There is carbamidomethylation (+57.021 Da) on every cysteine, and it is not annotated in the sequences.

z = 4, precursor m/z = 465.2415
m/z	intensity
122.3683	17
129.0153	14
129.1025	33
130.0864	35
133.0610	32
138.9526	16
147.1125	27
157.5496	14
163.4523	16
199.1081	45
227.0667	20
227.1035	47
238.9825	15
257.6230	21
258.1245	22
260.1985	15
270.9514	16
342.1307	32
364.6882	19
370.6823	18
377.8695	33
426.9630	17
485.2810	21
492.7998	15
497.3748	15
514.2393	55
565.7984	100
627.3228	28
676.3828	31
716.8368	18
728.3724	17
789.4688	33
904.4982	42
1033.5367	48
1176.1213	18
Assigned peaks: 565.7984 (y9++), 514.2393 (b4), 1033.5367 (y8), 227.1035 (int. PE), 199.1081 (int. TP), 904.4982 (y7), 130.0864 (y1-NH3), 789.4688 (y6), 129.1025 (y1-H2O), 342.1307 (int. PED), 676.3828 (y5), 627.3228 (b5), 147.1125 (y1), 257.6230 (b4++), 485.2810 (int. NRLT), 227.0667 (b2-NH3), 364.6882 (b6++), 728.3724 (b6), 260.1985 (y2)
Candidate peptides:
  DQNRLTPEDIERMIK | secure, 99%
Share of listed intensity explained: 69% | Backbone bonds with an ion: 9 of 14 | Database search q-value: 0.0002

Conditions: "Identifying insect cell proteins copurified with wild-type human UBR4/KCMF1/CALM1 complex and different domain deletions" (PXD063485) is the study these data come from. Organism: Trichoplusia ni. Experimental condition: strain: High Five cells; material: purified recombinant human UBR4/KCMF1/CALM1 complex with copurified insect proteins; extract: HisTrap affinity and size-exclusion purification. The peptides result from digestion with Asp-N. Peptides were fragmented with HCD and the spectra were recorded on Orbitrap Exploris 480.